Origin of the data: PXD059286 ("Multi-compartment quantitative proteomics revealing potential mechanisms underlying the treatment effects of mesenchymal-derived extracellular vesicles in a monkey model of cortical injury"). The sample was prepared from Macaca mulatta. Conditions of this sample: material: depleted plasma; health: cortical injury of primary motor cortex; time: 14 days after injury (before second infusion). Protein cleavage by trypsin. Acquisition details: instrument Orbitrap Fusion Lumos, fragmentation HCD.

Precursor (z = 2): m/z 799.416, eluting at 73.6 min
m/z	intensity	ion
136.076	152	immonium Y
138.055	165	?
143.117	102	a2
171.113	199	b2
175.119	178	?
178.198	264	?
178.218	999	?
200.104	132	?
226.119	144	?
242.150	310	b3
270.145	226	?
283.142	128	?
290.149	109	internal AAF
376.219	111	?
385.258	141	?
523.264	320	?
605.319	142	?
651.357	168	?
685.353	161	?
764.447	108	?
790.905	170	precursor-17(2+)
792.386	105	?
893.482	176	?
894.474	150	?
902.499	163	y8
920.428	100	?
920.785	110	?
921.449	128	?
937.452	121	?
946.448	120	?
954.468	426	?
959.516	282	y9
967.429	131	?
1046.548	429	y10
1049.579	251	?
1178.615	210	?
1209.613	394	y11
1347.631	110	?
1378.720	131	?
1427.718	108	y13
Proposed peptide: VAAFYSGPSLSNKEK [secure, 99%]
Molecular formula: C72H112N18O23; Specificity: one end was not made by the enzyme